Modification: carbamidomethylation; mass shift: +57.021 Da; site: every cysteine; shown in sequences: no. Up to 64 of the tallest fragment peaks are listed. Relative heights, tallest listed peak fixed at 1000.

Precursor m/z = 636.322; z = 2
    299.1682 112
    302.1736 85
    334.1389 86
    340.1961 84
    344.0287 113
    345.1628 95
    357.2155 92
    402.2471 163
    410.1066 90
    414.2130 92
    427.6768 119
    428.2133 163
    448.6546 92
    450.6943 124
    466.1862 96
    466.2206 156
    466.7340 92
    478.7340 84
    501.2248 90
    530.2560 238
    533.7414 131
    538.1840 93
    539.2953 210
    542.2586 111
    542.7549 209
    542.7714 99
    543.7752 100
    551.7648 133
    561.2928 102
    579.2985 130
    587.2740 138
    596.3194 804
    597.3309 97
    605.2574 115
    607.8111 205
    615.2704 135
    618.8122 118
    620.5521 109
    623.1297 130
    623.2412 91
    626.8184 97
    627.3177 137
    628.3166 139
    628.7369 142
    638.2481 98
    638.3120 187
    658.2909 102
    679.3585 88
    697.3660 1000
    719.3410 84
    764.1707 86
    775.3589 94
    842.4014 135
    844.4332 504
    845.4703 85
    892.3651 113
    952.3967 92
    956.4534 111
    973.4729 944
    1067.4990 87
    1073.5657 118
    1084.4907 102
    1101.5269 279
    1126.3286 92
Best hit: GLQQ(deam)FTGHGGLR
Assignment confidence: confident
Modifications: deamidation on Q4
Calculated mass: 1270.6418 Da
Residues whose order the peaks leave open: H8-R12
Peak assignments:
    299.1682 112 = b3
    302.1736 85 = ?
    334.1389 86 = ?
    340.1961 84 = ?
    344.0287 113 = ?
    345.1628 95 = ?
    357.2155 92 = ?
    402.2471 163 = ?
    410.1066 90 = ?
    414.2130 92 = ?
    427.6768 119 = ?
    428.2133 163 = b4
    448.6546 92 = ?
    450.6943 124 = ?
    466.1862 96 = ?
    466.2206 156 = ?
    466.7340 92 = ?
    478.7340 84 = ?
    501.2248 90 = ?
    530.2560 238 = ?
    533.7414 131 = ?
    538.1840 93 = ?
    539.2953 210 = y5
    542.2586 111 = y10-H2O++
    542.7549 209 = y10-NH3++
    542.7714 99 = ?
    543.7752 100 = ?
    551.7648 133 = ?
    561.2928 102 = ?
    579.2985 130 = y6-NH3
    587.2740 138 = ?
    596.3194 804 = y6
    597.3309 97 = ?
    605.2574 115 = ?
    607.8111 205 = y11++
    615.2704 135 = ?
    618.8122 118 = ?
    620.5521 109 = ?
    623.1297 130 = ?
    623.2412 91 = ?
    626.8184 97 = ?
    627.3177 137 = parent-H2O++
    628.3166 139 = ?
    628.7369 142 = ?
    638.2481 98 = ?
    638.3120 187 = ?
    658.2909 102 = ?
    679.3585 88 = y7-H2O
    697.3660 1000 = y7
    719.3410 84 = ?
    764.1707 86 = ?
    775.3589 94 = ?
    842.4014 135 = ?
    844.4332 504 = y8
    845.4703 85 = ?
    892.3651 113 = ?
    952.3967 92 = ?
    956.4534 111 = y9-NH3
    973.4729 944 = y9
    1067.4990 87 = ?
    1073.5657 118 = ?
    1084.4907 102 = ?
    1101.5269 279 = y10
    1126.3286 92 = ?

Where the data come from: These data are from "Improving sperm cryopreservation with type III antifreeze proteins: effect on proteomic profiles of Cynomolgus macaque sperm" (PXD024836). The sample: organism: Macaca fascicularis; material: sperm. Proteins were subjected to digestion with trypsin. The data come from timsTOF Pro.